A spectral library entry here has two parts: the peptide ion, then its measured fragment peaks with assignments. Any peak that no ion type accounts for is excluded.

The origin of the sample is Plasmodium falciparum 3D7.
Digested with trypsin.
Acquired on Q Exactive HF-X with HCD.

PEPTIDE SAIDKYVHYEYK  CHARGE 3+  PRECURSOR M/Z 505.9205
129.103 999 y1-H2O
136.076 474 Imm-Y
147.113 625 y1
310.176 154 y2
602.289 84 y4
622.800 148 y9++
679.351 85 y10++
739.341 105 y5
838.408 84 y6
1001.471 97 y7
Certainty: near certain, 99%